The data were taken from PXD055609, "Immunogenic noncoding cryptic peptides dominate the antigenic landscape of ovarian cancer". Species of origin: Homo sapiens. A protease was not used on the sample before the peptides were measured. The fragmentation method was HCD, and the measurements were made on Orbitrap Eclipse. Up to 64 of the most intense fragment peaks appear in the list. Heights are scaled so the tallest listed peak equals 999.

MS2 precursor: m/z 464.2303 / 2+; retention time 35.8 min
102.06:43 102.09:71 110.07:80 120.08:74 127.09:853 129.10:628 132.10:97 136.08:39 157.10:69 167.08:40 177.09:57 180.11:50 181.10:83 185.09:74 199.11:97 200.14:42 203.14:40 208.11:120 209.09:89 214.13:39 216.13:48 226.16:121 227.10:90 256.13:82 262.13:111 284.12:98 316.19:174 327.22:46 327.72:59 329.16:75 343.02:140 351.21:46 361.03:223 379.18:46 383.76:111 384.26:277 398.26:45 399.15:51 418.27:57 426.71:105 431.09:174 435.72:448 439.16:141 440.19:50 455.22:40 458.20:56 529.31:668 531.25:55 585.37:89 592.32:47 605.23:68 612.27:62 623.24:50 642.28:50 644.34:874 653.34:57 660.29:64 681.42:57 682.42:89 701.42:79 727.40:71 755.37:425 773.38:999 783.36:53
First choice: GPEDGRPSL
Reliability: 99%
Molecular formula: C38H62N12O15 | Calculated monoisotopic mass: 926.4458 Da | Precursor error: +0.3 ppm | Explained intensity: 60% | Cleavages seen: 6 of 8 | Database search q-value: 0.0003 | Protein: PDZ and LIM domain protein 4 (PDLIM4, P50479) | Protein's organism: Homo sapiens | Measured neutral mass: 926.446 Da | Order taken from the database: G5-R6, P7-S8
Peak labels: 773.38 = y7, 644.34 = y6, 127.09 = a2, 529.31 = y5, 435.72 = y8++, 755.37 = y7-H2O, 316.19 = y3, 426.71 = y8-H2O++, 284.12 = b3, 199.11 = PE-CO internal, 132.10 = y1, 227.10 = PE internal, 209.09 = PE-H2O internal, 256.13 = a3, 329.16 = DGR internal, 185.09 = PS internal, 157.10 = PS-CO internal, 612.27 = b6, 458.20 = EDGR internal, 399.15 = b4, 102.06 = imm. E, 455.22 = p-H2O++, 167.08 = PS-H2O internal, 214.13 = GR internal